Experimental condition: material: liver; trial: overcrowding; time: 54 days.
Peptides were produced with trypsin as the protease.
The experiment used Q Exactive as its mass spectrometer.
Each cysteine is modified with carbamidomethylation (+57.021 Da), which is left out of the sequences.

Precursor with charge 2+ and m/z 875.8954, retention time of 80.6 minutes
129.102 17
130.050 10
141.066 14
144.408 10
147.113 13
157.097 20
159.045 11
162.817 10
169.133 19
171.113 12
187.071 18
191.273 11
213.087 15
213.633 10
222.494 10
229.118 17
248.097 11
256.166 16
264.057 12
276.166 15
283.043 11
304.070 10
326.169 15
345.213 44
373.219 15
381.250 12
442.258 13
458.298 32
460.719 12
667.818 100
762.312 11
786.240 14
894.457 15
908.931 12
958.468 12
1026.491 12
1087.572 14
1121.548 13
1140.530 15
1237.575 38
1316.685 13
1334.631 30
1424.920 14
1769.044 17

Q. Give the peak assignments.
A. 147.113 = y1 | 345.213 = y3 | 458.298 = y4 | 894.457 = y8 | 1140.530 = y10 | 1237.575 = y11 | 1334.631 = y12 | 667.818 = y12++ | 187.071 = b2 | 129.102 = y1-H2O | 326.169 = int DLP

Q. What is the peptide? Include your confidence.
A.
1. EGETPPDMSAYDLPTK 0.99

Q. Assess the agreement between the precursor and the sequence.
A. Computed m/z 875.8956, giving -0.3 ppm error.

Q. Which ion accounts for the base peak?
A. Ion: y12++. m/z: 667.818. Corresponds to the last 12 residues (PPDMSAYDLPTK), charge 2+.

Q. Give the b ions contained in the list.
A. b2.